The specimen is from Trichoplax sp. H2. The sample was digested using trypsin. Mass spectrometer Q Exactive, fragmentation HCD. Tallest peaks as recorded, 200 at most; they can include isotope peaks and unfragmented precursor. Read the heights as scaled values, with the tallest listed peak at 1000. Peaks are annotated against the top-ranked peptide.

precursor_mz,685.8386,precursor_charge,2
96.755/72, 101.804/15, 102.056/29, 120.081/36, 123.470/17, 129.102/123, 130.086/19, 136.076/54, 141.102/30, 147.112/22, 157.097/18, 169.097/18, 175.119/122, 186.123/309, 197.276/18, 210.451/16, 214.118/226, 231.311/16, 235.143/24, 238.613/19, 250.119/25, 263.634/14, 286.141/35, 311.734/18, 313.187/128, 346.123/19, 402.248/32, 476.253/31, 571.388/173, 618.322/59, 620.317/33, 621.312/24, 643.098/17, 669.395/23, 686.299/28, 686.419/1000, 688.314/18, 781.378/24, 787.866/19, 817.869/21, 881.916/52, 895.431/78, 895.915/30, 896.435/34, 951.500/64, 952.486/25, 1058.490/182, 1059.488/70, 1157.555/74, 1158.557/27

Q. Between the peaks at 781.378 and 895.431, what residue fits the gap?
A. The residue mass of asparagine (N) is 114.043, which matches the gap of 114.053.

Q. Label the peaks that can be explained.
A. y1 +R at 175.12, y3 +VQ at 402.25, y5 +TD at 618.32, y6 +Y at 781.38, y7 +N at 895.43, y8 +Y at 1058.49, y9 +V at 1157.56, b2 +NV at 214.12, b3 +V at 313.19, b4 +Y at 476.25, a2 at 186.12, imm(Y) at 136.08, y7 13C at 896.44, y8 13C at 1059.49, y9 13C at 1158.56

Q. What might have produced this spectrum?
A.
1) NVVYNYTDVQR [secure]